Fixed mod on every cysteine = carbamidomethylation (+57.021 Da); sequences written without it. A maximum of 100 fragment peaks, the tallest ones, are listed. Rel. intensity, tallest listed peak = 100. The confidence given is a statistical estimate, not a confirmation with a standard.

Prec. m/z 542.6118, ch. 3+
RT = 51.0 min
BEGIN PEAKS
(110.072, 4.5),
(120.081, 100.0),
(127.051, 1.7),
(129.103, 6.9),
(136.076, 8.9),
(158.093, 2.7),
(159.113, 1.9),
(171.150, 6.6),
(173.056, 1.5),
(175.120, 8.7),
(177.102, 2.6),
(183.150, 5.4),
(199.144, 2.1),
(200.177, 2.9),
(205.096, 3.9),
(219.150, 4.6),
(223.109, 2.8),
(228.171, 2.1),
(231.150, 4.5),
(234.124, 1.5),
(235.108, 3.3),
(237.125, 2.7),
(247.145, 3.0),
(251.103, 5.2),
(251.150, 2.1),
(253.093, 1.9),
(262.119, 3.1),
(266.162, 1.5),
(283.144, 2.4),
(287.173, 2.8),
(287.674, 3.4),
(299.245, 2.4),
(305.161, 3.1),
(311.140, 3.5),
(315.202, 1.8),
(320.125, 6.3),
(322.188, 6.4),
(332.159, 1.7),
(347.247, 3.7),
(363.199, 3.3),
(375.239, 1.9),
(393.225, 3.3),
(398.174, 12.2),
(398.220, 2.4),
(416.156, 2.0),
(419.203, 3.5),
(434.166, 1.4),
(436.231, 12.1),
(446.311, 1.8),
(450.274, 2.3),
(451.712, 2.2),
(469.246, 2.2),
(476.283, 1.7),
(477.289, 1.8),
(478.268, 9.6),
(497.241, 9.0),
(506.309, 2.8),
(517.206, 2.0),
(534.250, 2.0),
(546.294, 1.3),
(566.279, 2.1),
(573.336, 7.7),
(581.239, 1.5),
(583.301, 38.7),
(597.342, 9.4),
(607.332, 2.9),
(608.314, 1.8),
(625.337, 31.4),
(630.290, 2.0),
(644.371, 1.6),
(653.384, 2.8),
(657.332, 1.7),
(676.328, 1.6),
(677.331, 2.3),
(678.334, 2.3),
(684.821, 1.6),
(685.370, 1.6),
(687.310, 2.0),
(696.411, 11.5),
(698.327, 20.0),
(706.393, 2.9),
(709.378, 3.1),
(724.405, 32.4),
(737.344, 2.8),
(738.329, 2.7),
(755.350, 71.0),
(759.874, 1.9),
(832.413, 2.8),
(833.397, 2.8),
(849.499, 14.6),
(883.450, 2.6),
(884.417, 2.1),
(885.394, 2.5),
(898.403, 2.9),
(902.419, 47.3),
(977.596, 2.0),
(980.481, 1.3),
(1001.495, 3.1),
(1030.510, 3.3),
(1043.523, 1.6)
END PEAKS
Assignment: KVSYFVFGDFNFR, high
Formula: C80H108N18O19; Calculated mass: 1624.8038 Da; Mass error: +6.0 ppm; Backbone bonds with an ion: 11 of 12; Protein match: Inositol polyphosphate-5-phosphatase A (INPP5A, Q14642)
Fragment ions: 120.081 is Imm-F, 755.350 is y(6), 902.419 is y(7), 583.301 is y(4), 724.405 is b(6), 625.337 is b(5), 698.327 is y(5), 398.174 is int. SYF, 436.231 is y(3), 696.411 is a(6), 478.268 is b(4), 597.342 is a(5), 497.241 is int. VSYF, 136.076 is Imm-Y, 175.120 is y(1), 322.188 is y(2), 320.125 is int. FGD, 251.103 is int. SY, 219.150 is int. FV-CO, 205.096 is int. FG, 419.203 is y(3)-NH3, 311.140 is int. YF, 305.161 is y(2)-NH3, 262.119 is int. FN, 1001.495 is y(8), 247.145 is int. FV, 200.177 is a(2), 706.393 is b(6)-H2O, 607.332 is b(5)-H2O, 223.109 is int. SY-CO, 737.344 is y(6)-H2O, 158.093 is y(1)-NH3, 738.329 is y(6)-NH3, 177.102 is int. FG-CO, 885.394 is y(7)-NH3, 283.144 is int. YF-CO, 450.274 is a(4), 451.712 is y(7)++, 566.279 is y(4)-NH3, 228.171 is b(2), 608.314 is b(5)-NH3, 315.202 is b(3), 1043.523 is b(9), 173.056 is int. GD, 234.124 is int. FN-CO, 434.166 is int. GDFN

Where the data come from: The sample derives from Homo sapiens. Fragmentation | HCD.